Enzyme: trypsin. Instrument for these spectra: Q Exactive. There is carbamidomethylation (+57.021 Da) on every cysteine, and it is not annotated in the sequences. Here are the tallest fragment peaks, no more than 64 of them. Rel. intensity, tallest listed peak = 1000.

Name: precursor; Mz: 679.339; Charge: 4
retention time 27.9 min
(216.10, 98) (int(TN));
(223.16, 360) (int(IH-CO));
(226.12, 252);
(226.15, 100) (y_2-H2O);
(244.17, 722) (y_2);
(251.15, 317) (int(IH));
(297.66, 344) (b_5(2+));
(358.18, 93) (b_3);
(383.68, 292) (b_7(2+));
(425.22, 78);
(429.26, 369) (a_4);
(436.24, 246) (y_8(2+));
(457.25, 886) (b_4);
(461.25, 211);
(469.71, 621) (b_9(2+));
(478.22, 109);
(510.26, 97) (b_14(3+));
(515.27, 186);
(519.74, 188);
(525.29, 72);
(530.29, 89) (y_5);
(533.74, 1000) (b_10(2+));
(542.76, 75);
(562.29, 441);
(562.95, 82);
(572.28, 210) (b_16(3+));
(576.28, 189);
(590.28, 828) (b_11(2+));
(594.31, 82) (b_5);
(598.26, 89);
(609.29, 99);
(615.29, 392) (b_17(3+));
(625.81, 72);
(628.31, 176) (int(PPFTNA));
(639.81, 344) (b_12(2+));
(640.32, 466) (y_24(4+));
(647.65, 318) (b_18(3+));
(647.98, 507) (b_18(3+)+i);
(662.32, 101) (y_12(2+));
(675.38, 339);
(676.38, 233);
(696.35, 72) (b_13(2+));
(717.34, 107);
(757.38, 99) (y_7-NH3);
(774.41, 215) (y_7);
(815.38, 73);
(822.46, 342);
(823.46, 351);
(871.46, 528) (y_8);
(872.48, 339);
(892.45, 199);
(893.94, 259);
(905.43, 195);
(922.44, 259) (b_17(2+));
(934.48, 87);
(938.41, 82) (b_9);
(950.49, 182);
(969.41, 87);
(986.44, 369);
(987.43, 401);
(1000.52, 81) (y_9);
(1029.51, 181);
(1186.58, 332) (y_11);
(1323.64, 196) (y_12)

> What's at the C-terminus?
K = lysine.

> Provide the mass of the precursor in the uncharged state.
The expression (m/z − 1.00728) × 4 evaluates to 2713.327 Da.

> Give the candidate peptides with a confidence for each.
RNSVHGDGDQLVIHGEEPPFTNAPK
Certainty: very high
Alternative assignments: -